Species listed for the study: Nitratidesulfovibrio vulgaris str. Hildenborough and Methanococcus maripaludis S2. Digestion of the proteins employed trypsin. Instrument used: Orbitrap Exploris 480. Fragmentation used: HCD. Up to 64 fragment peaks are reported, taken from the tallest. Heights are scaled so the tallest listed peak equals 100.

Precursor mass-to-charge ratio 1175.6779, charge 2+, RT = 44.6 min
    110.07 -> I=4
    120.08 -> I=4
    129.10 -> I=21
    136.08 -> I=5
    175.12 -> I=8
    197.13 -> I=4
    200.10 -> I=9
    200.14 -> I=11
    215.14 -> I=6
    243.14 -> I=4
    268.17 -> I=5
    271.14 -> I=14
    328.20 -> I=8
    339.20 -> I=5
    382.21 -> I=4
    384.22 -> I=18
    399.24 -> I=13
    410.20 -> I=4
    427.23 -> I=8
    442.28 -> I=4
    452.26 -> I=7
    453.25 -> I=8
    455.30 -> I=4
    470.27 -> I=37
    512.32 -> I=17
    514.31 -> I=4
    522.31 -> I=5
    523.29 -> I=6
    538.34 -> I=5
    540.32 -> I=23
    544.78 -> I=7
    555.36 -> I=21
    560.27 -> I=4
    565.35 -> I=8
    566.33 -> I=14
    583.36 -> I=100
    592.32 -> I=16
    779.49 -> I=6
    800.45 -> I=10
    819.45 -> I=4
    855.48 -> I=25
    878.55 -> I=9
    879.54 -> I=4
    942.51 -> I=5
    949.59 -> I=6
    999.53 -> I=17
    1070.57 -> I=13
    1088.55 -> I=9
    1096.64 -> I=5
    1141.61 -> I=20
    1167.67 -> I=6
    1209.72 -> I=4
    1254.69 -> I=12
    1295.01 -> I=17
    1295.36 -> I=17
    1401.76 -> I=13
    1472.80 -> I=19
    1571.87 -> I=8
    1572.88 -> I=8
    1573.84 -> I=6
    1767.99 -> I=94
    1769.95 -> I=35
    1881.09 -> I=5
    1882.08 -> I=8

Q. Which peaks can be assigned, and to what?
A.
y1 +R 175.12
y7 855.48
y8 +S 942.51
y9 +G 999.53
y10 +A 1070.57
y11 +A 1141.61
y12 +I 1254.69
y13 +F 1401.76
y14 +A 1472.80
y15 +V 1571.87
y17 +PV 1767.99
y18 +I 1881.09
b2 +AK 200.14
b3 +Q 328.20
b4 +A 399.24
b5 +A 470.27
b6 +I 583.36
b9 +PVV 878.55
b10 +A 949.59
b11 +F 1096.64
y4-H2O 512.32
b4-NH3 382.21
b5-H2O 452.26
b5-NH3 453.25
b6-H2O 565.35
b6-NH3 566.33
b11-NH3++ 540.32
a5 442.28
a6 555.36
internal-PV 197.13
internal-QA 200.10
internal-LE-CO 215.14
internal-LE 243.14
internal-QAA 271.14
internal-PVVAF 514.31
imm F 120.08
y15 iso1 1572.88

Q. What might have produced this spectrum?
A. AKQAAIPVVAFIAAGSPPMILER
Confidence: firm

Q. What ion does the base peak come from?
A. At m/z 583.36 the ion is b6, which denotes the first 6 residues (AKQAAI), charge 1+.

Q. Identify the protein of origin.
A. 5,10-methylenetetrahydromethanopterin reductase (mer, Q6M159, Methanococcus maripaludis), residues 214 to 236.